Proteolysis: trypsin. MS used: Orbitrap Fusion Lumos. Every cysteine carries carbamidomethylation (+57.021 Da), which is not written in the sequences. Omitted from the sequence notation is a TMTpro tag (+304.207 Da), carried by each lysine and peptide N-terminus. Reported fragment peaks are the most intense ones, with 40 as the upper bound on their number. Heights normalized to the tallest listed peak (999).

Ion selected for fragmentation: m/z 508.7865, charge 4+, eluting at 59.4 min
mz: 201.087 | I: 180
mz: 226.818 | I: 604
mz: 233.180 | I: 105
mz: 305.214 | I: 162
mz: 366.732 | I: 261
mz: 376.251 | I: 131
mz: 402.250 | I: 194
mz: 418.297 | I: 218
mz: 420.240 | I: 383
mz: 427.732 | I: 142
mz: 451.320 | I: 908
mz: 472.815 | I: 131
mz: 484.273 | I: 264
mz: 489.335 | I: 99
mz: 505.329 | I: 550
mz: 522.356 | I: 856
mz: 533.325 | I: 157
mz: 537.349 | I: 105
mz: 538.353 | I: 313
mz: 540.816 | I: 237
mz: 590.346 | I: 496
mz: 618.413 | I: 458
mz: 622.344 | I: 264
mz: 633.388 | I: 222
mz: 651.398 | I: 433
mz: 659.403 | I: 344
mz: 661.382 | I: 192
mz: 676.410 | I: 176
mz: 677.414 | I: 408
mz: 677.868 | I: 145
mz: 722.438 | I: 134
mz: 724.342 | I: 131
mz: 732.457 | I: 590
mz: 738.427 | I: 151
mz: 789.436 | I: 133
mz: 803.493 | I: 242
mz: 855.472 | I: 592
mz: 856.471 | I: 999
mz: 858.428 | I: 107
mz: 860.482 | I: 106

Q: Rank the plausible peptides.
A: DIGAQYIIIGHSERR (firm)

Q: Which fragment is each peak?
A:
305.214 → cleaved tag
420.240 → b1
427.732 → y7^2+
484.273 → y8^2+
505.329 → a2
533.325 → b2
540.816 → y9^2+
590.346 → b3
622.344 → y10^2+
633.388 → a4
661.382 → b4
677.868 → y11-NH3^2+
724.342 → y6-NH3
789.436 → b5
Probable co-eluting peptide: ISINAAEAK (3+, m/z 508.98): y1 451.320, y2 522.356, b3 618.413, y3 651.398, y4 722.438, b4 732.457, b5 803.493